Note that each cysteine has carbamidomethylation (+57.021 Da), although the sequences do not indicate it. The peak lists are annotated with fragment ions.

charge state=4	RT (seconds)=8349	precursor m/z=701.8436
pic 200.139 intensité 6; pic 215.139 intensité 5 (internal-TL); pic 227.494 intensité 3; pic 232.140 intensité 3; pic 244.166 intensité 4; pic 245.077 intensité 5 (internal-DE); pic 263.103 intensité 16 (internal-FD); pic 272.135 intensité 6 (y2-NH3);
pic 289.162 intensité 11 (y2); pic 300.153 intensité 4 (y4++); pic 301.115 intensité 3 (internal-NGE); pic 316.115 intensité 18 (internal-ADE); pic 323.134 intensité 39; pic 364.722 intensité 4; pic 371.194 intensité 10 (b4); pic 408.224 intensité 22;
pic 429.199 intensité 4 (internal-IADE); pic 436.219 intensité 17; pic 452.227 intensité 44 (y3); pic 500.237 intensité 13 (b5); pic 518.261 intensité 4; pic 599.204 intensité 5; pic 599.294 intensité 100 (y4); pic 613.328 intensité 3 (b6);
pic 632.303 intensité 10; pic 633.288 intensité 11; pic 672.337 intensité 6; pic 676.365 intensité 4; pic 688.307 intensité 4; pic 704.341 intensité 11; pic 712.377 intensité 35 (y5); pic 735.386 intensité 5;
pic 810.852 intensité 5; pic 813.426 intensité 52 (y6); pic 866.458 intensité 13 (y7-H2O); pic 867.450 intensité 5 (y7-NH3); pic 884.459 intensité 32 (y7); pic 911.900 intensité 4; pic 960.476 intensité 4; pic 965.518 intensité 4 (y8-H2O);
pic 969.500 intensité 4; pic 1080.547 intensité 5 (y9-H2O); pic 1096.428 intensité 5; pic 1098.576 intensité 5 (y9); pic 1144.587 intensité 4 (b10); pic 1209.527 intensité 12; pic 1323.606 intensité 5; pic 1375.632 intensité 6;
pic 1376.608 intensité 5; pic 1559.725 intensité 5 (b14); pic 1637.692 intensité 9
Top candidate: AIADEILDRFDNGEFDVATLFYNR
ID confidence: confident, 99%
Modifications: none
Formula: C126H186N32O41
Precursor mass error: -0.0 ppm
Bonds covered: 12 of 23
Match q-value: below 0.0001
Protein: ATP synthase gamma chain (atpG, A1B8N9)
Location: 156-179
Species: Paracoccus denitrificans
Residues the ladder does not order: A1-D4, L7-F10, D11-E14, D16-V17, N23-R24

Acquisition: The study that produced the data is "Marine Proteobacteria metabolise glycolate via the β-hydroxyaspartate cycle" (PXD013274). Taxon: Paracoccus denitrificans PD1222. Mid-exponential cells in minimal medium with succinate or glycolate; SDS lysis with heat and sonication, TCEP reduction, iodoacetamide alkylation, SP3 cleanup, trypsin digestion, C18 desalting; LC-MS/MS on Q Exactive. The sample: strain: PD1222; material: cells; time: mid-exponential phase; extract: SDS lysate, tryptic peptides (SP3). Proteins were proteolysed with trypsin. The spectra were recorded on Q Exactive.